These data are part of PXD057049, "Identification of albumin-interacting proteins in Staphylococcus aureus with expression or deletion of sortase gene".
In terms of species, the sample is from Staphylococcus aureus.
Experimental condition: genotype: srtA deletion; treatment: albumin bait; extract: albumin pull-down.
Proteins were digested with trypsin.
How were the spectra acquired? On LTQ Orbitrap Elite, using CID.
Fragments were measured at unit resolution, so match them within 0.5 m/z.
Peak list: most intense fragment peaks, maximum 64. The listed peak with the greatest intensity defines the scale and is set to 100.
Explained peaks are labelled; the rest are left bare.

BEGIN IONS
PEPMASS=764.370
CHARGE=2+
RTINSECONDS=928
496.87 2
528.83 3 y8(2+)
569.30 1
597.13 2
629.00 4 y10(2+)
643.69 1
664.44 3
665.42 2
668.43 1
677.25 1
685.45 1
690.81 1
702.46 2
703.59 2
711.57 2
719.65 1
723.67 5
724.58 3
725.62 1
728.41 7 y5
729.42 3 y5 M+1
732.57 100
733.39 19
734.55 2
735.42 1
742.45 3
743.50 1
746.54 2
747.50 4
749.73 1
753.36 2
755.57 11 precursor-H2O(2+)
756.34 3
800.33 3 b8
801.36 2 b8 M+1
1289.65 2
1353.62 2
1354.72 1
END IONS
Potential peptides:
1. AAEAENVDM(ox)RLHR, strong
Explained intensity: 16%
Bonds covered: 3 of 12
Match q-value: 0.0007
Protein match: Translation initiation factor IF-2 (infB, P65133)
Position in protein: 575-587
Measured neutral mass: 1526.725 Da